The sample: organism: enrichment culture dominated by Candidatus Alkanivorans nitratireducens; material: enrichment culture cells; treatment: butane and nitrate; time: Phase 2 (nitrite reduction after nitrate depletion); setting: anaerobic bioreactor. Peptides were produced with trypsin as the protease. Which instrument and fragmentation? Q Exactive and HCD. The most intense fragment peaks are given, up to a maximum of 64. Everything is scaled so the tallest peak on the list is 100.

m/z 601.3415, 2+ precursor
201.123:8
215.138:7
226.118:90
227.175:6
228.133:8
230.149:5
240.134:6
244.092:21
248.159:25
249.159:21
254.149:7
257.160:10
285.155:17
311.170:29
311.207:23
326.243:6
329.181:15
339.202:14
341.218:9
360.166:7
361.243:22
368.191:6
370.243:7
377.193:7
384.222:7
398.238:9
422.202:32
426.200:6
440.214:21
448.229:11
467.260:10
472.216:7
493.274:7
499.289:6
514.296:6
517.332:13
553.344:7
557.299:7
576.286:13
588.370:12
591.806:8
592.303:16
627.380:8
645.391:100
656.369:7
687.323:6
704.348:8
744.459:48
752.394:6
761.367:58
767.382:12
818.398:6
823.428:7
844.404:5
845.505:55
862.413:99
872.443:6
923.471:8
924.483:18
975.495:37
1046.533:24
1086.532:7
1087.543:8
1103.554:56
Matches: {"EGGLTVGAGVITK": "firm"}
Modified residues: none
Calculated mass: 1200.6714 Da
Precursor error: -2.5 ppm
Measured neutral mass: 1200.668 Da
Order taken from the database: E1-G3, G9-V10, T12-K13
Explained peaks:
201.123:8 "none"
215.138:7 "none"
226.118:90 "none"
227.175:6 "none"
228.133:8 "int GGL"
230.149:5 "y2-H2O"
240.134:6 "none"
244.092:21 "b3"
248.159:25 "y2"
249.159:21 "none"
254.149:7 "none"
257.160:10 "none"
285.155:17 "int VGAG"
311.170:29 "none"
311.207:23 "none"
326.243:6 "none"
329.181:15 "int GGLT"
339.202:14 "none"
341.218:9 "int AGVI"
360.166:7 "none"
361.243:22 "y3"
368.191:6 "none"
370.243:7 "none"
377.193:7 "none"
384.222:7 "none"
398.238:9 "none"
422.202:32 "none"
426.200:6 "none"
440.214:21 "b5-H2O"
448.229:11 "none"
467.260:10 "none"
472.216:7 "none"
493.274:7 "none"
499.289:6 "none"
514.296:6 "none"
517.332:13 "y5"
553.344:7 "none"
557.299:7 "none"
576.286:13 "none"
588.370:12 "y6"
591.806:8 "none"
592.303:16 "none"
627.380:8 "y7-H2O"
645.391:100 "y7"
656.369:7 "none"
687.323:6 "none"
704.348:8 "none"
744.459:48 "y8"
752.394:6 "none"
761.367:58 "none"
767.382:12 "none"
818.398:6 "none"
823.428:7 "b10-H2O"
844.404:5 "none"
845.505:55 "y9"
862.413:99 "none"
872.443:6 "none"
923.471:8 "none"
924.483:18 "none"
975.495:37 "none"
1046.533:24 "none"
1086.532:7 "none"
1087.543:8 "none"
1103.554:56 "none"